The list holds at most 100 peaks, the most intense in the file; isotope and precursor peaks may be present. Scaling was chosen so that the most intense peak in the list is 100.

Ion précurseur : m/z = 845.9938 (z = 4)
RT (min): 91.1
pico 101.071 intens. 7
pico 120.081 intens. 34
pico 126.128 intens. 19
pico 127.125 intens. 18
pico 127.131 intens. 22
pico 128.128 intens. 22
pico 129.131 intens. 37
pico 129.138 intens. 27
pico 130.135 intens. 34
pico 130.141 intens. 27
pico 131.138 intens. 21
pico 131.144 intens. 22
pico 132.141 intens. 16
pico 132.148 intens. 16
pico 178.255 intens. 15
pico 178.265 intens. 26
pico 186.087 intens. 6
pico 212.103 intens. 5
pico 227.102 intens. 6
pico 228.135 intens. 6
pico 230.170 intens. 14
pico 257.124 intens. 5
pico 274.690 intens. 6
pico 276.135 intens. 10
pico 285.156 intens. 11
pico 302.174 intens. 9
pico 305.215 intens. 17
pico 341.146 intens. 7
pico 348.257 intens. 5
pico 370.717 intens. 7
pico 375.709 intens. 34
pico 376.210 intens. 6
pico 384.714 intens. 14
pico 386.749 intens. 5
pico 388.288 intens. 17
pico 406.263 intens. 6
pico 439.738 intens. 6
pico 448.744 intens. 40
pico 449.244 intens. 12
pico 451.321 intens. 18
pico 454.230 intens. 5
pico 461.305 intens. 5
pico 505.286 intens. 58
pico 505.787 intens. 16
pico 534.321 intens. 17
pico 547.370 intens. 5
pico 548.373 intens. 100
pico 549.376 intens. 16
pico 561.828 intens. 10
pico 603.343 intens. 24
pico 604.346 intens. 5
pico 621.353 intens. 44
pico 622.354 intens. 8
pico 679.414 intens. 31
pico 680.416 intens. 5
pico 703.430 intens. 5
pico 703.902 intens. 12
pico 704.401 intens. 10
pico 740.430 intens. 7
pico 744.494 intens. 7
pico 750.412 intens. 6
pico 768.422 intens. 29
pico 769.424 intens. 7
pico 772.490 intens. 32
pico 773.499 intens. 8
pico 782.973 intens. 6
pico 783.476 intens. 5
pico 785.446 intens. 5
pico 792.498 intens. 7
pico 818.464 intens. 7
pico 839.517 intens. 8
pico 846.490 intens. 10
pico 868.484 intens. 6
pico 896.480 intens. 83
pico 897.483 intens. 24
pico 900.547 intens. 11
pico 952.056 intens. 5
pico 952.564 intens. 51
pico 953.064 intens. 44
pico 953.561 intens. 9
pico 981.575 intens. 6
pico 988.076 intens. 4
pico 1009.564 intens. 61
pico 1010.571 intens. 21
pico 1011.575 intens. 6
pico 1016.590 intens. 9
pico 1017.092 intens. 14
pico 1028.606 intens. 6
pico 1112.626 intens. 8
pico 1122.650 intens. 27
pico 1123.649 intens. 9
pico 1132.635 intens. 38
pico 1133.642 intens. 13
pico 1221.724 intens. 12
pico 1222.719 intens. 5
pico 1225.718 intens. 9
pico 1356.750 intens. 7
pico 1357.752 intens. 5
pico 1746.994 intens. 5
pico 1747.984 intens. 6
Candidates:
1) (tmtpro)-TQSFQLIVQGAPELK(tmtpro)PNEIMPK(tmtpro) - almost certain, 99%
Mods: a TMTpro tag on the N-terminus, a TMTpro tag on K15 and a TMTpro tag on K22
Molecular formula: C135[13C]21H257N31[15N]6O42S
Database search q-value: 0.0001
Species: Mus musculus
Measured neutral mass: 3379.946 Da
Residues the ladder does not order: P12-E13, P16-E18
Ion assignments:
| m/z | ion |
|---|---|
| 101.071 | imm Q |
| 120.081 | imm F |
| 126.128 | tag reporter |
| 127.125 | tag reporter |
| 127.131 | tag reporter |
| 128.128 | tag reporter |
| 129.131 | tag reporter |
| 129.138 | tag reporter |
| 130.135 | tag reporter |
| 130.141 | tag reporter |
| 131.138 | tag reporter |
| 131.144 | tag reporter |
| 132.141 | tag reporter |
| 132.148 | tag reporter |
| 186.087 | int. QG |
| 212.103 | int. PN |
| 227.102 | int. PE |
| 228.135 | int. VQ |
| 257.124 | int. QGA |
| 274.690 | y2²⁺ |
| 276.135 | int. FQ |
| 285.156 | int. VQG |
| 305.215 | tag ion |
| 341.146 | int. PNE |
| 406.263 | b1 |
| 451.321 | y1 |
| 454.230 | int. PNEI |
| 534.321 | b2 |
| 548.373 | y2 |
| 549.376 | y2 M+1 |
| 603.343 | b3-H2O |
| 604.346 | b3-H2O M+1 |
| 621.353 | b3 |
| 622.354 | b3 M+1 |
| 679.414 | y3 |
| 680.416 | y3 M+1 |
| 740.430 | a4 |
| 750.412 | b4-H2O |
| 768.422 | b4 |
| 769.424 | b4 M+1 |
| 772.490 | int. PELK(tmtpro) |
| 773.499 | int. PELK(tmtpro) M+1 |
| 782.973 | y8²⁺ |
| 783.476 | y8²⁺ M+1 |
| 792.498 | y4 |
| 839.517 | y9²⁺ |
| 868.484 | a5 |
| 896.480 | b5 |
| 897.483 | b5 M+1 |
| 952.564 | y11²⁺ |
| 953.064 | y11²⁺ M+1 |
| 953.561 | y11²⁺ M+2 |
| 981.575 | a6 |
| 988.076 | y12²⁺ |
| 1009.564 | b6 |
| 1010.571 | b6 M+1 |
| 1011.575 | b6 M+2 |
| 1016.590 | y13²⁺ |
| 1017.092 | y13²⁺ M+1 |
| 1122.650 | b7 |
| 1123.649 | b7 M+1 |
| 1132.635 | y7 |
| 1133.642 | y7 M+1 |
| 1221.724 | b8 |
| 1222.719 | b8 M+1 |

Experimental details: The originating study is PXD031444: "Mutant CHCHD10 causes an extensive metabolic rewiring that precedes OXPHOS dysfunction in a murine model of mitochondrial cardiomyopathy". Sample from Mus musculus. Conditions of this sample: material: heart. Enzymatic digestion was performed using trypsin. Acquired on Orbitrap Fusion Lumos with HCD.